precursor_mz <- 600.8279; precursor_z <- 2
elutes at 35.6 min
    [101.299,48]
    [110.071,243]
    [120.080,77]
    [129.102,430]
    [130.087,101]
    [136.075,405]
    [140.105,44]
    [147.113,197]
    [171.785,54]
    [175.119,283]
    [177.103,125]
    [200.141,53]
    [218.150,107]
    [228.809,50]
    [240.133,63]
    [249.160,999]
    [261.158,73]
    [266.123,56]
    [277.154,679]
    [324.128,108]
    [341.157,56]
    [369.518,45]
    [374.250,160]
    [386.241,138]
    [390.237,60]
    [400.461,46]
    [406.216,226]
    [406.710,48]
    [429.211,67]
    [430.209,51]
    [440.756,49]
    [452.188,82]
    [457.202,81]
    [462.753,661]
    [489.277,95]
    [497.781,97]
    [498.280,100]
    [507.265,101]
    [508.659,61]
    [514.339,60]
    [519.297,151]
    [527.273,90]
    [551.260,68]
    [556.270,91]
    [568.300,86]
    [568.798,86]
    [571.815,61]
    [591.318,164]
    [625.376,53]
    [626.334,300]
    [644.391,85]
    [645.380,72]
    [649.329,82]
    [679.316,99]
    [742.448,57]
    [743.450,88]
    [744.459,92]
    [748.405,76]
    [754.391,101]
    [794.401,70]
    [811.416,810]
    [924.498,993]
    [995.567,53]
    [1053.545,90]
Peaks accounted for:
m/z 175.12: y1 +R
m/z 374.25: y3 +AK
m/z 489.28: y4 +D
m/z 626.33: y5 +H
m/z 754.39: y6 +Q
m/z 811.42: y7 +G
m/z 406.22: y7++
m/z 924.50: y8 +I
m/z 462.75: y8++
m/z 519.30: y9++ +I
m/z 277.15: b2 +YI
m/z 390.24: b3 +I
m/z 249.16: a2
m/z 200.14: internal AK
m/z 266.12: internal QH
m/z 324.13: internal HDA
m/z 452.19: internal QHDA
m/z 110.07: immonium H
m/z 136.08: immonium Y
Possible sequences:
#1 YIIGQHDAKR, 0.99
Chemical formula: C53H85N17O15
Calculated monoisotopic mass: 1199.6411 Da
Error: +0.1 ppm
Explained intensity: 62%
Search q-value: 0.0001
Residues whose order the peaks leave open: A8-K9

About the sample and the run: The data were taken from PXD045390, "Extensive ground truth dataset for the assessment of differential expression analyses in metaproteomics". The sample was digested using trypsin. Which instrument and fragmentation? Orbitrap Exploris 480 and HCD.